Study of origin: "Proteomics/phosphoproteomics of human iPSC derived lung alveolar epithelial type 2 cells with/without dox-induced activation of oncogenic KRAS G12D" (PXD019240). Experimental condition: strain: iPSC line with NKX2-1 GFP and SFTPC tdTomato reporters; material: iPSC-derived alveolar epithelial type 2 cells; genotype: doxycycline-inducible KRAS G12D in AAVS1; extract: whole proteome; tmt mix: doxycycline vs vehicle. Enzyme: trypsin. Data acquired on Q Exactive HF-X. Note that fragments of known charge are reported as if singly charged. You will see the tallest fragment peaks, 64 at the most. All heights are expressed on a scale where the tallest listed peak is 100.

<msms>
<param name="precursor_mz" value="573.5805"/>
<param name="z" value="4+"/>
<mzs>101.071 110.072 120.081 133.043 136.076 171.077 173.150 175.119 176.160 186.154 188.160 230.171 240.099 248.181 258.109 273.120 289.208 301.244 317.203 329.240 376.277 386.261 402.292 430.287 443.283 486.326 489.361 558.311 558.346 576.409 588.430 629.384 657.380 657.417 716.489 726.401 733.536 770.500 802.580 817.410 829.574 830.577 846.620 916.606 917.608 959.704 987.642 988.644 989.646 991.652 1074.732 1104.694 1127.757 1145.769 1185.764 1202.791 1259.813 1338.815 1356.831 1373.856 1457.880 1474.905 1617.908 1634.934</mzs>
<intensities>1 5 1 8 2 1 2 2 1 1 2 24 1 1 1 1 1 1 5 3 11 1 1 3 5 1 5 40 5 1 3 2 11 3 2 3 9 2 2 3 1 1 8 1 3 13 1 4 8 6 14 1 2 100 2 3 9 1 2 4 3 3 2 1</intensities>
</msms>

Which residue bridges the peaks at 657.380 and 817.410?
The difference is 160.030, which corresponds to cysteine (C) with carbamidomethylation, residue mass 160.031.

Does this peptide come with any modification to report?
Affirmative: a TMT 6/10/11-plex tag on the N-terminus, carbamidomethylation on C5, a TMT 6/10/11-plex tag on K13 and a TMT 6/10/11-plex tag on K14.

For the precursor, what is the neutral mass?
With 1.00728 as the proton mass, (m/z − 1.00728) × 4 = 2290.293 Da.

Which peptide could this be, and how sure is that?
1. (tmt)-VNDVC(cam)TNGQDLIK(tmt)K(tmt) (very strong, 99%)

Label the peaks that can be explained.
b3 = 558.311, cleaved tag = 230.171, y5 = 1074.732, y4 = 959.704, y1 = 376.277, b4 = 657.380, y7 = 1259.813, y2 = 733.536, immonium C(cam) = 133.043, y3 = 846.620, b2 = 443.283, y8 = 1373.856, b1 = 329.240, y6 = 1202.791, y9 = 1474.905, b5 = 817.410, y9-NH3 = 1457.880, y8-NH3 = 1356.831, a4 = 629.384, y10-NH3 = 1617.908, y6-NH3 = 1185.764, a1 = 301.244, internal TNG = 273.120, immonium Q = 101.071, y10 = 1634.934

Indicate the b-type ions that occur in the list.
b1, b2, b3, b4 and b5.

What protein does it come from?
Spectrin alpha chain, non-erythrocytic 1 (SPTAN1, Q13813), residues 1926 to 1939.

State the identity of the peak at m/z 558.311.
m/z 558.311 is b3: the first 3 residues (VND), charge 1+.